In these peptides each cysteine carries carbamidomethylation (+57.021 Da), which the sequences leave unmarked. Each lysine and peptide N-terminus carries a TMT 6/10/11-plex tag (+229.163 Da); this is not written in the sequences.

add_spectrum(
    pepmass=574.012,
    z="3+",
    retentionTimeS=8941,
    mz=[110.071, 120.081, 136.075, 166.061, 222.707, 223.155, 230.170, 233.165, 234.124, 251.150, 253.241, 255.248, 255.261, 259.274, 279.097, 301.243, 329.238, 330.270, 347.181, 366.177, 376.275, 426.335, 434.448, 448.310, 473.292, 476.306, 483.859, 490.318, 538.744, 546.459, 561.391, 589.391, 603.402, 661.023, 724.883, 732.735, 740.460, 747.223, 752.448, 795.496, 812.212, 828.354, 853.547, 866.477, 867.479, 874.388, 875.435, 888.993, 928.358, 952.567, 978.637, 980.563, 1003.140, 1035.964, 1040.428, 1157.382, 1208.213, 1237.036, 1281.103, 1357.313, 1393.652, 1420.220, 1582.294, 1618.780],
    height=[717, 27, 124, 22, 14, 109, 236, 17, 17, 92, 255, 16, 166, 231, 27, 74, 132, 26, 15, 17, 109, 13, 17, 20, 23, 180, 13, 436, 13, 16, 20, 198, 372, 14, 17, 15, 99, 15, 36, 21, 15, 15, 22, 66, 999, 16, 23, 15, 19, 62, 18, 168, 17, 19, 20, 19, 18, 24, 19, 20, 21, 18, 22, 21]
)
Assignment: VFIYDLHINK 0.99
Modified residues: only the fixed ones
Formula: C77[13C]8H132N16[15N]2O19
Bond coverage: 9 of 9
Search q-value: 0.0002
From protein: Dynein intermediate chain 1, axonemal (MGAL_10B006669, A0A8B6GJK9)
Observed mass: 1719.014 Da
Residues whose order the peaks leave open: none
Peaks accounted for:
b5 867.479
imm H 110.071
y2 490.318
y3 603.402
intact tag 230.170
b3 589.391
b2 476.306
b6 980.563
b1 329.238
imm Y 136.075
y1 376.275
int LH-CO 223.155
y4 740.460
int LH 251.150
a1 301.243
a6 952.567
b4 752.448
imm F 120.081
int YD 279.097
y2-NH3 473.292
y5 853.547
a2 448.310
a3 561.391
int DLH 366.177

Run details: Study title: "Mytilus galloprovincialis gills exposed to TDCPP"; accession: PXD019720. Source species: Mytilus galloprovincialis. Sample details: run type: fraction series; material: gills; mixed conditions: control, solvent control (acetone) and TDCPP 10 µg/L at 7 and 28 days; extract: high pH reversed-phase peptide fraction; fraction: fraction 7. Protease for the digest: trypsin. MS/MS acquired on LTQ Orbitrap Elite.